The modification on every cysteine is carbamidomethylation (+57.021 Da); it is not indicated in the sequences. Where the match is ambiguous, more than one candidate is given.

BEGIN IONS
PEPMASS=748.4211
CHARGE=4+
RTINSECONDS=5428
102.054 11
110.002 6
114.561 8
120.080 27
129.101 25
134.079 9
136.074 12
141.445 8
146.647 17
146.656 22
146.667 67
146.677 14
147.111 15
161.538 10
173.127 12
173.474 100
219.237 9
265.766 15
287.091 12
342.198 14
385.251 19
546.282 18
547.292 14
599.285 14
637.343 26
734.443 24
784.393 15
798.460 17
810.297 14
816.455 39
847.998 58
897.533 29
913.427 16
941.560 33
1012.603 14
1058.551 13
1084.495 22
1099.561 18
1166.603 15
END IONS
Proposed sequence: LFHISDAEGNLVVQEVAVKPLTQELLK
Certainty: 90%
Modified residues: none
Explained intensity: 37%
Bonds covered: 9 of 26
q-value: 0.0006
Measured neutral mass: 2989.655 Da
Residues whose order the peaks leave open: L1-A7, G9-N10, E15-K19, P20-L26
Ion assignments:
102.054	E immonium
120.080	F immonium
129.101	y1-18
147.111	y1
599.285	b11^2+
734.443	y13^2+
784.393	b7
798.460	y14^2+
847.998	y15^2+
897.533	y16^2+
913.427	b8
941.560	y8
1084.495	b10

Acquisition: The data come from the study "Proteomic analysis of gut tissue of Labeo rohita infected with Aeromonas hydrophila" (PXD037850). Species: Labeo rohita. Conditions of this sample: material: intestine tissue; treatment: vehicle (PBS injection); time: 48 hours post infection. Protein cleavage by trypsin. The instrument was Orbitrap Fusion, and the fragmentation method was HCD.